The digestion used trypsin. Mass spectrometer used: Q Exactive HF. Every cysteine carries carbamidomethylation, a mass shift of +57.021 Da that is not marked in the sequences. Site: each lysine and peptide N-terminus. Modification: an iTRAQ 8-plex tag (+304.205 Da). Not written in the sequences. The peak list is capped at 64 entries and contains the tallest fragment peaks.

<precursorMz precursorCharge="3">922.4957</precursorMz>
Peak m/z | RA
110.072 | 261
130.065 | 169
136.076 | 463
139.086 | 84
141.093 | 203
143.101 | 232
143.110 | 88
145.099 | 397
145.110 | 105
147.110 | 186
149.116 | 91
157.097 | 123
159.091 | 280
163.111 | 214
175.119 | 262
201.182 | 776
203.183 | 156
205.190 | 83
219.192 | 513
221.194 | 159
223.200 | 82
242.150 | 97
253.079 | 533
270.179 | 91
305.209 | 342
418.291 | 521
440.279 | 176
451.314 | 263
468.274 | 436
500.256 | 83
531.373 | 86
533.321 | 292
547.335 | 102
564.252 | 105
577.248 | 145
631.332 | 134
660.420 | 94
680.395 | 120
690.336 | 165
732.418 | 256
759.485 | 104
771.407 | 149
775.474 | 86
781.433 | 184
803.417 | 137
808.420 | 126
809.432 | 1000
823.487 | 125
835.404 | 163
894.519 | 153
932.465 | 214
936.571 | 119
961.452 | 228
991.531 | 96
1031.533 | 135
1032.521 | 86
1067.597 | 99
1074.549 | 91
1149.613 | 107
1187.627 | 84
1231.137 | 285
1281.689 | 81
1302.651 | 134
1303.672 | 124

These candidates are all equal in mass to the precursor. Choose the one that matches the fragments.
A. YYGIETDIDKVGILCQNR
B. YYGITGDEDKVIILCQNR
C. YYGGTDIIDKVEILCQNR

YYGGTDIIDKVEILCQNR, listed as C. Compare the matched b and y ions: 8 for A, 8 for B and 14 for C.

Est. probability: 99%
Fragment annotation: 136.076 = imm(Y); 468.274 = b1; 175.119 = y1; 732.418 = y9^2; 961.452 = b6; 932.465 = y7; 781.433 = y10-17^2; 440.279 = a1; 690.336 = y5; 894.519 = y12-17^2; 577.248 = y4; 803.417 = y6; 1031.533 = y8; 631.332 = b2; 1302.651 = b9; 1149.613 = y17^2; 1074.549 = b7; 1187.627 = b8